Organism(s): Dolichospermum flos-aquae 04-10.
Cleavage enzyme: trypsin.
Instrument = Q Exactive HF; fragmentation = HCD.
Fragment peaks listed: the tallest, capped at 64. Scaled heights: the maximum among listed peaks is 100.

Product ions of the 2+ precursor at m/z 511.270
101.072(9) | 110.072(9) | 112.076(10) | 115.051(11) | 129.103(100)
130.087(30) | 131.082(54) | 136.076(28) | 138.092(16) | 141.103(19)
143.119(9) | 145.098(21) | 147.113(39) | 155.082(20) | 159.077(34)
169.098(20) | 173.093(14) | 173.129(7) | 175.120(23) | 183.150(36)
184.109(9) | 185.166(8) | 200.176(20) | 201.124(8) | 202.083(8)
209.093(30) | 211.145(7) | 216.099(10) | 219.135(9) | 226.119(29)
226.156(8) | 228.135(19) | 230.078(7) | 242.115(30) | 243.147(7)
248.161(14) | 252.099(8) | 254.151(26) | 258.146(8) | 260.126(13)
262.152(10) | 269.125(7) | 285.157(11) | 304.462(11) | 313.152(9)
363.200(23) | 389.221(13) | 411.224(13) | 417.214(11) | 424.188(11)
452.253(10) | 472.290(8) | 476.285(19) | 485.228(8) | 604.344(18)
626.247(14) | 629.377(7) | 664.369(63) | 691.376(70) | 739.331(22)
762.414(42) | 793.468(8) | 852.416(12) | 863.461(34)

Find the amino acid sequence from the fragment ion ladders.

A precursor at m/z 511.270 with charge 2+ means a neutral mass of 1020.525 Da.

The y ladder begins at 19.018 (water plus a proton) and is read from the C-terminus:
y1 175.120: +156.102 = R
y2 262.152: +87.032 = S
y3 363.200: +101.048 = T
y4 476.285: +113.085 = L/I
y5 604.344: +128.059 = Q
y6 691.376: +87.032 = S
y7 762.414: +71.038 = A
y8 863.461: +101.047 = T
From the last y ion to the intact peptide (MH+): 158.07 = a gap (could be A + S, or G + T, in either order)

b ladder (N-terminus first), start = proton (1.007):
b2 159.077: +158.070 = a gap (could be A + S, or G + T, in either order)
b3 260.126: +101.049 = T

From these steps alone: {158.070}TASQLTSR. Mass does not tell L from I, so L stands for either.

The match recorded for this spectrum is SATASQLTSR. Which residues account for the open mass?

158.070 Da is SA, whose residues add up to 158.069.
Total: 1020.520 Da calculated, 1020.525 Da from the precursor.

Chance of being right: 0.99
Identified fragments: {"101.072": "Q immonium", "131.082": "a2", "159.077": "b2", "175.120": "y1", "242.115": "b3-H2O", "260.126": "b3", "262.152": "y2", "313.152": "b4-H2O", "363.200": "y3", "476.285": "y4", "604.344": "y5", "691.376": "y6", "762.414": "y7", "863.461": "y8"}